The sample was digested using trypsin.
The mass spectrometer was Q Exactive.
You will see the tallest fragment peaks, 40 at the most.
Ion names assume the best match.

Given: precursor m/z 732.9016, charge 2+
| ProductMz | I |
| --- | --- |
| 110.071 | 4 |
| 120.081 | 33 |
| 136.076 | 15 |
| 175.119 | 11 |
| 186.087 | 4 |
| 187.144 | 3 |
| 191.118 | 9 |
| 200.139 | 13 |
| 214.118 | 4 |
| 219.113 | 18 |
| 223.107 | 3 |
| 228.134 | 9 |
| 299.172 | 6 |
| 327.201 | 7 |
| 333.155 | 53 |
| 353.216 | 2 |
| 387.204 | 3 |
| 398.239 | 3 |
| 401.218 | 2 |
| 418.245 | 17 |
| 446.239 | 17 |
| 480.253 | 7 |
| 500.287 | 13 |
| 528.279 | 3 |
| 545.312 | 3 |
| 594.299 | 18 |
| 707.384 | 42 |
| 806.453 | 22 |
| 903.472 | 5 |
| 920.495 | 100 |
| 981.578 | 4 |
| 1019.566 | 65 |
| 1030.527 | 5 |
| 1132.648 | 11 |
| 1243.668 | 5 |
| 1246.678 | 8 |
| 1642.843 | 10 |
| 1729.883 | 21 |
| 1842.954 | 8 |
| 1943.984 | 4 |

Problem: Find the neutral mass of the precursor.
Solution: Taking the proton mass 1.00728 off the m/z and then multiplying by 2 gives 1463.789 Da.

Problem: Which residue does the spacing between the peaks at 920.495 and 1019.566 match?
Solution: Subtraction gives 99.071, which matches the residue mass of valine (V) (99.068).

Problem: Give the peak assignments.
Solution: 175.119 (y(1)) | 480.253 (y(4)) | 594.299 (y(5)) | 707.384 (y(6)) | 806.453 (y(7)) | 920.495 (y(8)) | 1019.566 (y(9)) | 1132.648 (y(10)) | 219.113 (b(2)) | 333.155 (b(3)) | 446.239 (b(4)) | 545.312 (b(5)) | 903.472 (y(8)-NH3) | 528.279 (b(5)-NH3) | 191.118 (a(2)) | 418.245 (a(4)) | 186.087 (internal AN) | 200.139 (internal NL-CO) | 214.118 (internal VN) | 228.134 (internal NL) | 299.172 (internal ANL) | 327.201 (internal NLV) | 398.239 (internal ANLV) | 120.081 (imm(F))

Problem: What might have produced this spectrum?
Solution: FANLVNVINFSAR
Conf.: confident, 99%

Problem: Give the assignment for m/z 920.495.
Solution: The ion observed at m/z 920.495 is y(8). It represents the last 8 residues (NVINFSAR), charge 1+.

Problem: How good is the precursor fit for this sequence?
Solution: The theoretical value, m/z 732.9015, yields a relative error of +0.1 ppm.